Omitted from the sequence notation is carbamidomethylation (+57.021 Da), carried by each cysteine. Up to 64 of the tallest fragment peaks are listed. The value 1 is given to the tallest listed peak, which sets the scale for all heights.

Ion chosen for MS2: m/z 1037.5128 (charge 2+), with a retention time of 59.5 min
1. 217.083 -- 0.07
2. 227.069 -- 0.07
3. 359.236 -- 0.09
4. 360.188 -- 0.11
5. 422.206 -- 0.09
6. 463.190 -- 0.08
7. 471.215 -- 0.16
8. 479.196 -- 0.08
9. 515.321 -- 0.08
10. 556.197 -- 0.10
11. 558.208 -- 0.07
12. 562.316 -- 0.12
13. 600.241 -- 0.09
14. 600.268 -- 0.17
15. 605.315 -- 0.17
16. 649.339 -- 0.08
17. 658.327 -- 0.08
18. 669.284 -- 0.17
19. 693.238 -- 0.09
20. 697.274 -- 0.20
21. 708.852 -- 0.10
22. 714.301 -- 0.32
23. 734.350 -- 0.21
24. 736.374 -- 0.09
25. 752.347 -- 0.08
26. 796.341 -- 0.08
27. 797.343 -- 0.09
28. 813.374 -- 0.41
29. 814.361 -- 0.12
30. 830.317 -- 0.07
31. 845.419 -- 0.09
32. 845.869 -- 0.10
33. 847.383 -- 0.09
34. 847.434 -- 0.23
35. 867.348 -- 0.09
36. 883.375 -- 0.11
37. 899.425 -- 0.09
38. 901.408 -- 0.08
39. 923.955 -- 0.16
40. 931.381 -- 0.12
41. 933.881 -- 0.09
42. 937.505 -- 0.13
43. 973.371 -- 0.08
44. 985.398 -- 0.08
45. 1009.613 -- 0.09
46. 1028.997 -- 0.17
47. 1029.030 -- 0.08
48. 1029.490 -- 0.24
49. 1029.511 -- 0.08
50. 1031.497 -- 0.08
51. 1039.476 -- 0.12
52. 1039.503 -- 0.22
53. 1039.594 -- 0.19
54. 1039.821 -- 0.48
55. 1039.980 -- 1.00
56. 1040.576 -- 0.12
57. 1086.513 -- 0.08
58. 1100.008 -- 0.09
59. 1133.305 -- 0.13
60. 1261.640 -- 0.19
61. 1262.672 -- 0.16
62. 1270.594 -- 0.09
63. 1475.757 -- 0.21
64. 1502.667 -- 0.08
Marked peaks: y5+ at 605.315 | y6+ at 734.350 | y7+ at 847.434 | y11+ at 1261.640 | b4+ at 471.215 | b6+ at 714.301 | b7+ at 813.374 | b6-NH3+ at 697.274 | b7-NH3+ at 796.341 | b8-NH3+ at 883.375 | prec-NH3++ at 1028.997 | prec-NH3++ M+1 at 1029.490
Leading candidate: VENQENVSN(deam)LVIEDTELK 0.80

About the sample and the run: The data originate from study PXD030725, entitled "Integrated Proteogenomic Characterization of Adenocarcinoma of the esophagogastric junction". Biological source: Homo sapiens. Experimental condition: material: esophagogastric junction tissue. Cleavage enzyme: trypsin. Acquisition instrument: autoflex.